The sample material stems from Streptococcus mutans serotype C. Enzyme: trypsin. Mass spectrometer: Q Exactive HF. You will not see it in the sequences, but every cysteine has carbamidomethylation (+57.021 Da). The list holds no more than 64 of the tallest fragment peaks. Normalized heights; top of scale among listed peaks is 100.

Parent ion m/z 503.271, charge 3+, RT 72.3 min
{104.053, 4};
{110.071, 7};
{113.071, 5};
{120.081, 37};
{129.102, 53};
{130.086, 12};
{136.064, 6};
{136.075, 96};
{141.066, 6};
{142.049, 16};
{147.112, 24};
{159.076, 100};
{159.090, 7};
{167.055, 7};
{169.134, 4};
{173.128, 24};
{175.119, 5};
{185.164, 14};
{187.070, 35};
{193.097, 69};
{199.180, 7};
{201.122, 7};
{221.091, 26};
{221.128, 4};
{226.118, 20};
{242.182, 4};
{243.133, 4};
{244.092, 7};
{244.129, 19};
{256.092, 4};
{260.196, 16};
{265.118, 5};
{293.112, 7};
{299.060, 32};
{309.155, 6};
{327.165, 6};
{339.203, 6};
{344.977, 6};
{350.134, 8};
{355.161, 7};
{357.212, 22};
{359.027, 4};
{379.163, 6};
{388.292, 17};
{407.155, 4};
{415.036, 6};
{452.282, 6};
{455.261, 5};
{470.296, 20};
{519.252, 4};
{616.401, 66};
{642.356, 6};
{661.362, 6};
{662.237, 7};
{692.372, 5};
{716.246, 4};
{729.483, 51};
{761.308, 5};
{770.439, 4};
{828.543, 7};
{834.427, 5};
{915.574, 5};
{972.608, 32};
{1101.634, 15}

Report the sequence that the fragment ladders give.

The precursor at m/z 503.271, charge 3+, has a neutral mass of 1506.791 Da.

y series, read from the C-terminus, beginning at water plus a proton (19.018):
y1 147.112: +128.094 = K
y2 260.196: +113.084 = L/I
y3 388.292: +128.096 = K
y5 616.401: +228.109 = a gap that could be D + L/I, or E + V, or M + P
y6 729.483: +113.082 = L/I
y7 828.543: +99.060 = V
y8 915.574: +87.031 = S
y9 972.608: +57.034 = G
From the end of the y ladder to the whole peptide (MH+): 535.19 = a gap (residues unknown)

We read the b series from the N-terminus, starting from a proton (1.007):
b(n) 187.070: +186.063 = a gap that could be W, or A + D, or E + G
b(n) 244.092: +57.022 = G
b(n) 407.155: +163.063 = Y

Across the two ladders, b 407.155 to the complement of y 972.608: 129.04 = E

From these steps alone: [gap 186.063]GYEGSVL[gap 228.109]KLK. L = Leu or Ile.

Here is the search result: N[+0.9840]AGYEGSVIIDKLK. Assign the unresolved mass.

The gap of 186.063 is N[+0.9840]A, calculated 186.064.
The gap of 228.109 is ID, calculated 228.111.
Peptide mass: 1506.793 Da (calculated).

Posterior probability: 0.98
Matched peaks:
- y1-H2O, 129.102
- y1-NH3, 130.086
- imm. Y, 136.075
- y1, 147.112
- a2, 159.076
- b2, 187.070
- int(GY-CO), 193.097
- int(GY), 221.091
- b3, 244.092
- int(DK), 244.129
- y2, 260.196
- int(YE-CO), 265.118
- int(YE), 293.112
- int(GYE), 350.134
- int(IDK), 357.212
- a4, 379.163
- y3, 388.292
- b4, 407.155
- int(IIDK), 470.296
- y5, 616.401
- y12++, 661.362
- b7-H2O, 662.237
- y6, 729.483
- b8-H2O, 761.308
- y7, 828.543
- y8, 915.574
- y9, 972.608